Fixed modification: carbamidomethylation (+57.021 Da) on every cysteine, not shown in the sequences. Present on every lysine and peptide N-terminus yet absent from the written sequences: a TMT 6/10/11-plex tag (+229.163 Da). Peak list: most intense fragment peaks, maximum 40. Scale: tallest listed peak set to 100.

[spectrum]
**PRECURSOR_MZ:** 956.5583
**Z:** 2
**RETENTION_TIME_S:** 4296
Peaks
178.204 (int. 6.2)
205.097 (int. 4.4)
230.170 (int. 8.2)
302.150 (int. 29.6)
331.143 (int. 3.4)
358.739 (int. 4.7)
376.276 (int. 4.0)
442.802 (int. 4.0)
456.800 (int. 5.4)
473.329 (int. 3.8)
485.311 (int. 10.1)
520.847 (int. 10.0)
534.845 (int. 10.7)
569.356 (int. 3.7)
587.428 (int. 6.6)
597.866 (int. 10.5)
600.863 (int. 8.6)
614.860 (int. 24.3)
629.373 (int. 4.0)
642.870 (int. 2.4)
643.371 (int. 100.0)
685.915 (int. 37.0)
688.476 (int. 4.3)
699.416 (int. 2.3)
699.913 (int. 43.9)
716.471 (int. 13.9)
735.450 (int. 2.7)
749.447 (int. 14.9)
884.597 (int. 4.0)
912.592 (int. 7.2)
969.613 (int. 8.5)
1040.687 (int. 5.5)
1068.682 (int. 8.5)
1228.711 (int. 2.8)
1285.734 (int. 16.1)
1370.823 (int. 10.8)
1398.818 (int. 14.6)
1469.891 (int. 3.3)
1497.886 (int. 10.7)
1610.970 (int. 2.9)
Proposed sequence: KEPVGVCGIVIPW
How sure: confident
Modifications: only the fixed ones
Elemental formula: C84[13C]8H148N18[15N]2O21S
Theoretical neutral mass: 1911.1058 Da
Matched intensity: 75%
Bonds covered: 11 of 12
From protein: Cytosolic 10-formyltetrahydrofolate dehydrogenase (Aldh1l1, Q8R0Y6)
Location: 561-573
Cleavage: one end was not made by the enzyme
Fragment annotation:
205.097,y(1)
302.150,y(2)
587.428,b(1)
716.471,b(2)
912.592,b(4)
969.613,b(5)
1068.682,b(6)
534.845,b(6)++
1228.711,b(7)
614.860,b(7)++
1285.734,b(8)
643.371,b(8)++
1398.818,b(9)
699.913,b(9)++
1497.886,b(10)
749.447,b(10)++
1610.970,b(11)
688.476,a(2)
884.597,a(4)
1040.687,a(6)
1370.823,a(9)
1469.891,a(10)
331.143,int. CGI
230.170,tag ion

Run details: Organism(s): Mus musculus. Conditions of this sample: run type: fraction series; material: liver; genotype: Hlcs floxed; time: 24 h fasted; tmt mix: eGFP-injected control and iCre-injected Hlcs liver knockout; fraction: 12. Cleavage enzyme: trypsin. Mass spectrometer: Orbitrap Fusion Lumos. Fragmentation method: HCD.